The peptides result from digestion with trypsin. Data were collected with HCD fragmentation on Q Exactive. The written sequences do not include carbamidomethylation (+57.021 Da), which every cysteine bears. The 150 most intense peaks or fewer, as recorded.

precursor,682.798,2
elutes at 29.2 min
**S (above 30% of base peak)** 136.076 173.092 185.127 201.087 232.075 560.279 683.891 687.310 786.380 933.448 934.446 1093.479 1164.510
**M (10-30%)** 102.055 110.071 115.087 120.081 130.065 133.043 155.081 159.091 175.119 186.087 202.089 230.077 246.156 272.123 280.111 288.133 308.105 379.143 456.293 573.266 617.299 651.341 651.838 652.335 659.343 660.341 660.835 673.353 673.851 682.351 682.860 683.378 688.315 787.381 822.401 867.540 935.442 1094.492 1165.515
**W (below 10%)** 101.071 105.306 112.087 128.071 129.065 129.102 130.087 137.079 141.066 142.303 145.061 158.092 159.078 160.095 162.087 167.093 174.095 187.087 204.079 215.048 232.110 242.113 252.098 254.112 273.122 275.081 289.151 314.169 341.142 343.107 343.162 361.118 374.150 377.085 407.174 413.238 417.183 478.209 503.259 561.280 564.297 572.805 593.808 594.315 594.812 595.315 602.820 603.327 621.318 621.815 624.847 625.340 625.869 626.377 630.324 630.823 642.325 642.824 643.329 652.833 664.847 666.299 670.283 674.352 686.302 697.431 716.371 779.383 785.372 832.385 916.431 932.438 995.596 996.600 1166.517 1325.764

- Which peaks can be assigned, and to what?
  185.127 [y1] | 314.169 [y2] | 413.238 [y3] | 573.266 [y4] | 687.310 [y5] | 786.380 [y6] | 933.448 [y7] | 1093.479 [y8] | 1164.510 [y9] | 201.087 [b2] | 272.123 [b3] | 670.283 [y5-NH3] | 254.112 [b3-H2O] | 173.092 [a2] | 204.079 [internal AC-CO] | 232.075 [internal AC] | 275.081 [internal NC] | 280.111 [internal CF-CO] | 308.105 [internal CF] | 343.107 [internal EAC-H2O] | 361.118 [internal EAC] | 374.150 [internal VNC] | 379.143 [internal ACF] | 407.174 [internal CFV] | 478.209 [internal ACFV] | 102.055 [E immonium] | 120.081 [F immonium] | 133.043 [C(cam) immonium] | 174.095 [a2 isotope] | 202.089 [b2 isotope] | 688.315 [y5 isotope] | 787.381 [y6 isotope] | 934.446 [y7 isotope] | 935.442 [y7 2nd isotope] | 1094.492 [y8 isotope] | 1165.515 [y9 isotope] | 1166.517 [y9 2nd isotope]

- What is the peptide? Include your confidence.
  AEACFVNCVER[Label:13C(6)15N(4)] 0.90

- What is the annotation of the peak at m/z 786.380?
  That's y6 at m/z 786.380, in other words the last 6 residues (VNCVER), charge 1+.

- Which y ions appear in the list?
  y1, y2, y3, y4, y5, y6, y7, y8 and y9.

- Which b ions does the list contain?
  b2 and b3.